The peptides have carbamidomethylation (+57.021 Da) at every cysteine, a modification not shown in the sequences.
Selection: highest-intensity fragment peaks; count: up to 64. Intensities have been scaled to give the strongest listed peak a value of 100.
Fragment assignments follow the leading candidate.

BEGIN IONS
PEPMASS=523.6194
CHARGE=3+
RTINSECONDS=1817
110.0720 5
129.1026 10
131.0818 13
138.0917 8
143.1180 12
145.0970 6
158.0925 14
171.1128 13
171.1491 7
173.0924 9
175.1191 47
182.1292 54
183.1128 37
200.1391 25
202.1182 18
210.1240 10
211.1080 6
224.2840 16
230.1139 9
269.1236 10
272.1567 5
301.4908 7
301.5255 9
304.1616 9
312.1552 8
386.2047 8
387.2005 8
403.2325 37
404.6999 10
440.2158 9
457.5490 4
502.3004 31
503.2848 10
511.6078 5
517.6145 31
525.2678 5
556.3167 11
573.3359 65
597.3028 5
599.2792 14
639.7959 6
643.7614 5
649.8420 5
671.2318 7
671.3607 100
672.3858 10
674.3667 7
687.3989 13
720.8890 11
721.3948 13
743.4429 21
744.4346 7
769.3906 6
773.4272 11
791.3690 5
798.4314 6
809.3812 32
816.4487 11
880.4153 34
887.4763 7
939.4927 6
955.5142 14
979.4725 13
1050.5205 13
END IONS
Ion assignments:
mz,ion
143.1180,internal AV-CO
158.0925,y_1-NH3
171.1128,internal AV
175.1191,y_1
200.1391,a_2
202.1182,y_3^2
210.1240,b_2-H2O
211.1080,b_2-NH3
304.1616,y_2
312.1552,b_3-NH3
386.2047,y_3-NH3
387.2005,internal TER
403.2325,y_3
404.6999,b_7-H2O^2
440.2158,b_4-H2O
502.3004,y_4
517.6145,precursor-H2O^3
525.2678,b_10-H2O^2
556.3167,y_10^2
573.3359,y_5
597.3028,b_5-NH3
671.3607,y_12^2
720.8890,y_13^2
721.3948,y_13^2 13C
743.4429,y_7
809.3812,b_7-NH3
880.4153,b_8-NH3
955.5142,y_9
979.4725,b_9-NH3
1050.5205,b_10-NH3
Candidate: QVTERPDAVAVVER (0.99)
Mods: none | Elemental formula: C66H113N21O23 | Precursor error: +2.9 ppm | Matched intensity: 64% | Cleavages seen: 10 of 13 | Order not shown by the fragments: T3-E4, P6-D7, A8-V9

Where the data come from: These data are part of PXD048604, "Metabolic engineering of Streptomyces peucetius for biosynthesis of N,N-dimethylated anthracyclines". Species of origin: Streptomyces peucetius subsp. caesius. The protease used was trypsin. The fragmentation method was HCD, and the measurements were made on Q Exactive HF.